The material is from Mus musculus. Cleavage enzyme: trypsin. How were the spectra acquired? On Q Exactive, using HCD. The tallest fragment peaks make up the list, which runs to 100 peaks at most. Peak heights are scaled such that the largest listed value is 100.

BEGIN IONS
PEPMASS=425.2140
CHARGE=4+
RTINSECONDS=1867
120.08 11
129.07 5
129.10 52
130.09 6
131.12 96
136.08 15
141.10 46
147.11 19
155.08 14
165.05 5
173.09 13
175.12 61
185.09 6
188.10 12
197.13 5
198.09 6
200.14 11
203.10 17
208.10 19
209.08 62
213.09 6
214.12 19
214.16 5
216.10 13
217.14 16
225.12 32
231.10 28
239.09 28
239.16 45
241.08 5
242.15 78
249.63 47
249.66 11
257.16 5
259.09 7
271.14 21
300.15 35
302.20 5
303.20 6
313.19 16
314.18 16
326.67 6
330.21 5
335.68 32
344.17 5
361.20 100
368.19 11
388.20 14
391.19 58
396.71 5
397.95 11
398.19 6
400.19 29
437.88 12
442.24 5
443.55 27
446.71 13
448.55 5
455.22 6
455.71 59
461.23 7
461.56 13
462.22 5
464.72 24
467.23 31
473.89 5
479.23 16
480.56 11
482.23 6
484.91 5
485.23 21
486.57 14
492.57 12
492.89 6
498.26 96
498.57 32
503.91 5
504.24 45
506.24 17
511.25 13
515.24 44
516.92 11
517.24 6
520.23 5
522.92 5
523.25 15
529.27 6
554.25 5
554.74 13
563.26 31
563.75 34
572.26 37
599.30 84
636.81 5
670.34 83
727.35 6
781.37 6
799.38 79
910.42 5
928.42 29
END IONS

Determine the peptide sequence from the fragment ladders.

Precursor: m/z 425.2140; charge: 4+; neutral mass: 1696.827 Da.

Stepping through the y ions from the C-terminus, beginning from water plus a proton (19.018):
y1 175.12: +156.10 = R
y2 361.20: +186.08 = W
y3 498.26: +137.06 = H
y4 599.30: +101.04 = T
y5 670.34: +71.04 = A
y6 799.38: +129.04 = E
y7 928.42: +129.04 = E
The whole peptide (MH+) lies 769.41 above the last y ion, matching a gap, not read here

b ladder as read from the N-terminus, with a proton (1.007) as the base:
b2 242.15: +241.14 = a gap that could be L/I + Q
b3 313.19: +71.04 = A

Given the precursor mass, the b ion at 313.19 and the y ion at 928.42 break bonds that are 457.23 apart: a gap, not read here

Result: [241.14]A[457.23]EEATHWR, incomplete where a mass is shown.

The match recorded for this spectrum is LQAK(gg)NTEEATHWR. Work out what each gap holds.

- LQ: calculated 241.143, observed 241.14
- K(gg)NT: calculated 457.228, observed 457.23
Whole peptide: calculated 1696.828 Da, measured 1696.827.

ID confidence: 99%
Annotated peaks: 155.08 [internal AT-H2O], 173.09 [internal AT], 175.12 [y1], 188.10 [internal NT-CO], 198.09 [internal NT-H2O], 203.10 [internal TE-CO], 213.09 [internal TE-H2O], 214.16 [a2], 216.10 [internal NT], 225.12 [b2-NH3], 231.10 [internal TE], 241.08 [internal EE-H2O], 242.15 [b2], 249.63 [y3²⁺], 259.09 [internal EE], 300.15 [y4²⁺], 313.19 [b3], 314.18 [internal AK(gg)], 326.67 [b5-NH3²⁺], 335.68 [y5²⁺], 344.17 [y2-NH3], 361.20 [y2], 391.19 [y6-H2O²⁺], 400.19 [y6²⁺], 442.24 [internal QAK(gg)], 455.71 [y7-H2O²⁺], 464.72 [y7²⁺], 498.26 [y3], 506.24 [b8-NH3²⁺], 515.24 [y8²⁺], 529.27 [internal AK(gg)NT], 563.26 [y9-H2O²⁺], 563.75 [y9-NH3²⁺], 572.26 [y9²⁺], 599.30 [y4], 670.34 [y5], 781.37 [y6-H2O], 799.38 [y6], 910.42 [y7-H2O], 928.42 [y7]